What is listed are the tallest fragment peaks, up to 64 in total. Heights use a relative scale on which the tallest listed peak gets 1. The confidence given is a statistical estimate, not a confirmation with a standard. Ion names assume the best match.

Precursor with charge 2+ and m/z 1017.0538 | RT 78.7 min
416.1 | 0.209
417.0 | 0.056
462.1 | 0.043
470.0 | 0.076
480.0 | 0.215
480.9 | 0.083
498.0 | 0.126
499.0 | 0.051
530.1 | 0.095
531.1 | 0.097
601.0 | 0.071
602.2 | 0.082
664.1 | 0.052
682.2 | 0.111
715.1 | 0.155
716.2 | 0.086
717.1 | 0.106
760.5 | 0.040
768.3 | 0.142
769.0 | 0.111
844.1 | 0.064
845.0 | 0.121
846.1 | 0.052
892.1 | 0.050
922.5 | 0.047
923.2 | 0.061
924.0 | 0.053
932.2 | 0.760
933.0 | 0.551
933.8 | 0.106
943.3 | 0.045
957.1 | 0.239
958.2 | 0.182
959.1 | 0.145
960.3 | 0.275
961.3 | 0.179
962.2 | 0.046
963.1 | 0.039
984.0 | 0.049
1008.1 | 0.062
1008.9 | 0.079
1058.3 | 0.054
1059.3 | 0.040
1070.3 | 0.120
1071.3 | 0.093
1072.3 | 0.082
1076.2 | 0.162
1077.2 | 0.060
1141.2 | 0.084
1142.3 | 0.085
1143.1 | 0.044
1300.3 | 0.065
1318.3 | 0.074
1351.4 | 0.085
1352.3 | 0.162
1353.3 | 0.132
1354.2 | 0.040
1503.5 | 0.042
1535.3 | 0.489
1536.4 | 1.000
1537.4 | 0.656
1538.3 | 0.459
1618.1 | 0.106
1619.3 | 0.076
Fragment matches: y4 (416.1), y5 (530.1), y6 (601.0), y7 (715.1), y8 (844.1), y9 (957.1), y10 (1070.3), y11 (1141.2), y13 (1351.4), y15++ (768.3), y18++ (932.2), y19++ (960.3), b5 (498.0), b7 (682.2), b9 (892.1), b11 (1076.2), b15 (1503.5), b5-H2O (480.0), b7-H2O (664.1), b11-H2O (1058.3), a5 (470.0), precursor-H2O++ (1008.1), y4 isotope (417.0), b5-H2O isotope (480.9), b5 isotope (499.0), y7 isotope (716.2), y9 isotope (958.2), b11-H2O isotope (1059.3), y10 isotope (1071.3), b11 isotope (1077.2)
First choice: IGPTEPSPLAILENANGLAR
Probability: 99%
Modified residues: none
Formula: C89H149N25O29
Theoretical neutral mass: 2032.0953 Da
Mass error: -1.1 ppm
Matched intensity: 41%
Cleavages seen: 12 of 19
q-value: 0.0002
Observed mass: 2032.093 Da
Order taken from the database: P3-E5, P6-S7, P8-L9, G17-R20

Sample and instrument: Digestion protease: trypsin. Dissociation method: CID. Fragments were measured at unit resolution, so match them within 0.5 m/z.